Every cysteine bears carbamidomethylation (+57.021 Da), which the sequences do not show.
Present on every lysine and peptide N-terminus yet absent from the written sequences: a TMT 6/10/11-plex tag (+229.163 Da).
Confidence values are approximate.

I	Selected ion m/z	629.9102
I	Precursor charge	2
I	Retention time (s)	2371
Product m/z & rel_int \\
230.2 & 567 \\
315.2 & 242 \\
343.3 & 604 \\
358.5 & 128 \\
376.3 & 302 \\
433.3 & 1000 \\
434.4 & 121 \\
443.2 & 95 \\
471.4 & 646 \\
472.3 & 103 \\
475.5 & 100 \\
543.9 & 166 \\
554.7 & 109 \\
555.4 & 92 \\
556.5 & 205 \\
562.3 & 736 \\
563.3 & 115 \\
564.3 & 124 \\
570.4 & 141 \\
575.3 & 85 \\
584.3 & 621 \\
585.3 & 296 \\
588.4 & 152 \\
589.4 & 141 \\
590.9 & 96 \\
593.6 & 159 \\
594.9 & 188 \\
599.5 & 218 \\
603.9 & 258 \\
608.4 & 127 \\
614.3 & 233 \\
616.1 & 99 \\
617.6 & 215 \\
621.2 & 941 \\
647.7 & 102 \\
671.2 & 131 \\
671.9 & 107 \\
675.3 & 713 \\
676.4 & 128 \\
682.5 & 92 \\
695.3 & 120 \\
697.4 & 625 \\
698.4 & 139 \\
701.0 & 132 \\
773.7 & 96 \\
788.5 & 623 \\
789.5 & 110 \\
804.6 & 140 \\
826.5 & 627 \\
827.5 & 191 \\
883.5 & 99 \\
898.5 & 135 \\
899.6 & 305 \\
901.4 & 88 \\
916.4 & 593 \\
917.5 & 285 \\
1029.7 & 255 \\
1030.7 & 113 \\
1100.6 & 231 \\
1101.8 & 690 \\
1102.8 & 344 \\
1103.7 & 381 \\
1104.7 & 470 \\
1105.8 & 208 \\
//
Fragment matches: a(1) = 315.2, b(1) = 343.3, y(1) = 376.3, y(2) = 433.3, y(2) iso1 = 434.4, a(2) = 443.2, b(2) = 471.4, b(2) iso1 = 472.3, a(3) = 556.5, b(3) = 584.3, b(3) iso1 = 585.3, parent-H2O^2+ = 621.2, y(4) = 675.3, y(4) iso1 = 676.4, y(5) = 788.5, y(5) iso1 = 789.5, b(5) = 826.5, b(5) iso1 = 827.5, b(6) = 883.5, y(6)-H2O = 898.5, y(6) = 916.4, y(6) iso1 = 917.5
Assignment: LQIELGK (prob. 40%); alternatively QLILEGK (prob. 20%)
More than one sequence is compatible with the scan.
Observed mass: 1257.806 Da

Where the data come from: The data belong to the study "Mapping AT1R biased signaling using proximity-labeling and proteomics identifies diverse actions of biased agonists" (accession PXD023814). Source species: Homo sapiens. Conditions of this sample: material: cells (streptavidin-enriched proximity-labeled proteins); genotype: doxycycline-inducible AT1R-APEX overexpression; extract: biotin-streptavidin enrichment; method: TMT multiplexed labeling, Orbitrap. Digestion enzyme: trypsin. Ions fragmented via CID. Fragment tolerance: 0.5 m/z.